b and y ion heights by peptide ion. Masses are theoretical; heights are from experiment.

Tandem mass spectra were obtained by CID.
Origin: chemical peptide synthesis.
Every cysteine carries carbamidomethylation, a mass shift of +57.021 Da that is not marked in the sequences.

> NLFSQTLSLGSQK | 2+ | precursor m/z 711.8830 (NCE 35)
228.134 | 12 (b2)
275.171 | 3 (y2)
362.203 | 55 (y3)
375.203 | 49 (b3)
417.240 | 1 (y8 2+)
419.225 | 60 (y4)
462.235 | 9 (b4)
481.269 | 2 (y9 2+)
532.309 | 32 (y5)
590.293 | 14 (b5)
598.320 | 42 (y11 2+)
619.341 | 89 (y6)
654.862 | 9 (y12 2+)
691.341 | 15 (b6)
732.425 | 36 (y7)
804.425 | 22 (b7)
833.473 | 50 (y8)
891.457 | 10 (b8)
961.531 | 26 (y9)
1004.541 | 14 (b9)
1048.563 | 100 (y10)
1061.563 | 36 (b10)
1148.595 | 4 (b11)
1195.632 | 78 (y11)
1276.653 | 5 (b12)

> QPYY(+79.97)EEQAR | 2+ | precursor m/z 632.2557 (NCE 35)
246.156 | 17 (y2)
374.215 | 23 (y3)
503.257 | 27 (y4)
519.700 | 100 (y7 2+)
568.226 | 2 (y8 2+)
875.329 | 18 (y6)
890.297 | 1 (b6)
1038.393 | 9 (y7)

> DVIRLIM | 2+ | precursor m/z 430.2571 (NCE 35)
150.058 | 32 (y1)
215.103 | 23 (b2)
263.142 | 5 (y2)
299.190 | 2 (b5 2+)
328.187 | 4 (b3)
355.732 | 31 (b6 2+)
372.744 | 1 (y6 2+)
376.226 | 2 (y3)
484.288 | 3 (b4)
532.328 | 11 (y4)
597.372 | 12 (b5)
645.412 | 60 (y5)
710.456 | 100 (b6)

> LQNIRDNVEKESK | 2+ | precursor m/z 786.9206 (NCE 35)
363.187 | 88 (y3)
491.282 | 25 (y4)
605.831 | 12 (b10 2+)
620.325 | 12 (y5)
625.378 | 50 (b5)
670.352 | 100 (b11 2+)
713.868 | 88 (b12 2+)
730.379 | 38 (y12 2+)
740.405 | 62 (b6)
833.436 | 25 (y7)
948.463 | 12 (y8)
953.516 | 38 (b8)
1082.559 | 88 (b9)
1210.654 | 100 (b10)
1339.696 | 25 (b11)
1426.729 | 25 (b12)

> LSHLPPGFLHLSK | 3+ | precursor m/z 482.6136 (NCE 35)
201.123 | 3 (b2)
234.145 | 5 (y2)
242.648 | 5 (y4 2+)
274.663 | 8 (b5 2+)
299.190 | 5 (y5 2+)
338.182 | 18 (b3)
347.229 | 7 (y3)
372.724 | 6 (y6 2+)
425.235 | 10 (b8 2+)
449.761 | 11 (y8 2+)
451.266 | 21 (b4)
498.287 | 100 (y9 2+)
548.319 | 3 (b5)
550.306 | 21 (b10 2+)
554.829 | 24 (y10 2+)
597.372 | 14 (y5)
606.848 | 7 (b11 2+)
623.359 | 20 (y11 2+)
650.364 | 9 (b12 2+)
666.875 | 17 (y12 2+)
702.393 | 6 (b7)
744.440 | 3 (y6)
801.462 | 8 (y7)
849.462 | 11 (b8)
898.515 | 9 (y8)
962.546 | 2 (b9)
995.567 | 10 (y9)

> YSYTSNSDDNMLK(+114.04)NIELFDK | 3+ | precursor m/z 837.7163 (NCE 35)
251.103 | 4 (b2)
262.140 | 4 (y2)
409.208 | 9 (y3)
414.166 | 2 (b3)
515.214 | 7 (b4)
522.292 | 14 (y4)
560.803 | 10 (y8 2+)
602.246 | 2 (b5)
617.346 | 14 (y9 2+)
651.335 | 23 (y5)
682.866 | 6 (y10 2+)
716.289 | 4 (b6)
739.887 | 9 (y11 2+)
764.419 | 11 (y6)
797.401 | 12 (y12 2+)
803.321 | 2 (b7)
817.344 | 6 (b13 2+)
854.914 | 6 (y13 2+)
874.365 | 3 (b14 2+)
878.462 | 29 (y7)
898.430 | 21 (y14 2+)
918.348 | 4 (b8)
930.907 | 6 (b15 2+)
955.452 | 39 (y15 2+)
995.428 | 3 (b16 2+)
998.968 | 100 (y16 2+)
1033.375 | 3 (b9)
1049.491 | 40 (y17 2+)
1051.970 | 3 (b17 2+)
1120.600 | 12 (y8)
1125.505 | 2 (b18 2+)
1131.023 | 38 (y18 2+)
1147.417 | 3 (b10)
1174.539 | 14 (y19 2+)
1183.018 | 3 (b19 2+)
1233.684 | 4 (y9)
1278.458 | 3 (b11)
1391.542 | 3 (b12)
1478.767 | 2 (y11)

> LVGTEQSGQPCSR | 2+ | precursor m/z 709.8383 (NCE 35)
262.151 | 2 (y2)
270.181 | 2 (b3)
371.229 | 1 (b4)
422.182 | 2 (y3)
500.271 | 3 (b5)
519.234 | 100 (y4)
575.251 | 2 (y10 2+)
603.762 | 15 (y11 2+)
628.330 | 4 (b6)
647.293 | 7 (y5)
653.296 | 6 (y12 2+)
704.314 | 10 (y6)
772.384 | 3 (b8)
791.346 | 22 (y7)
900.442 | 28 (b9)
919.405 | 17 (y8)
1048.448 | 8 (y9)
1149.495 | 2 (y10)
1157.526 | 1 (b11)
1206.517 | 11 (y11)

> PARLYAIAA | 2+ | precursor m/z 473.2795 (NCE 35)
161.092 | 13 (y2)
274.176 | 2 (y3)
325.198 | 2 (b3)
336.695 | 7 (b6 2+)
345.213 | 2 (y4)
393.237 | 40 (b7 2+)
428.756 | 100 (b8 2+)
438.282 | 4 (b4)
601.346 | 5 (b5)
672.383 | 17 (b6)
785.467 | 44 (b7)
856.504 | 3 (b8)